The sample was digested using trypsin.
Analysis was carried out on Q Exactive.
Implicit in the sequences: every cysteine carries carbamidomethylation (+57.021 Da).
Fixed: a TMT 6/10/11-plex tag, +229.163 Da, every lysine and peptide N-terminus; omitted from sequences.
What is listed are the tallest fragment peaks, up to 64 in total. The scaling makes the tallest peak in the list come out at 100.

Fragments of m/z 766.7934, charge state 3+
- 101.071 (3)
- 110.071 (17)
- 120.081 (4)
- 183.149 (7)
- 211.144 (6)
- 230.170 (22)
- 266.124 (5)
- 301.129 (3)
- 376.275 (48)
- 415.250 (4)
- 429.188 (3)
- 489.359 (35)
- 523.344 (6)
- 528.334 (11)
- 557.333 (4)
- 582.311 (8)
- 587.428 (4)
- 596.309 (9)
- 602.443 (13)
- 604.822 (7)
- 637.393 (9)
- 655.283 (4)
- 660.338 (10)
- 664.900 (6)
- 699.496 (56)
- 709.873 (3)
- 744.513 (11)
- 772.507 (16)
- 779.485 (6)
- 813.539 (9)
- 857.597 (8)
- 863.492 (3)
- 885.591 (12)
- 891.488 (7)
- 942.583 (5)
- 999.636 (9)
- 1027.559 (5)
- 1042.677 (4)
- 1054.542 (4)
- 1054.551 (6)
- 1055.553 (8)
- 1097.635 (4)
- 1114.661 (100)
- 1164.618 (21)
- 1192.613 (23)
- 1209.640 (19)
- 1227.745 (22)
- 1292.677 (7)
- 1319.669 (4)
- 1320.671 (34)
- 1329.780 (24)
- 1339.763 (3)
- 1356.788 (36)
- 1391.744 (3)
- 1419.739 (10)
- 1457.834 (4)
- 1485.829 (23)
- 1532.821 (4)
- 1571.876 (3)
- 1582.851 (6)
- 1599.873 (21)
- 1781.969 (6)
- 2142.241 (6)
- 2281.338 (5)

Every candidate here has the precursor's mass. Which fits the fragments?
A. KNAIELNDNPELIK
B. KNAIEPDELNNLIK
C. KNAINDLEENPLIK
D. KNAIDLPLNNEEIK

KNAINDLEENPLIK (C). The matched b and y ions number 8 for A, 6 for B, 15 for C and 5 for D.

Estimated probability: 99%
Fragment ions: y1 376.28; y2 489.36; y3 602.44; y4 699.50; y5 813.54; y6 942.58; b1 587.43; b3 772.51; b4 885.59; b5 999.64; b6 1114.66; b7 1227.75; b8 1356.79; b9 1485.83; b10 1599.87; b6-NH3 1097.64; b8-NH3 1339.76; b10-NH3 1582.85; a3 744.51; a4 857.60; a9 1457.83; a10 1571.88; internal-PL-CO 183.15; internal-PL 211.14; whole tag 230.17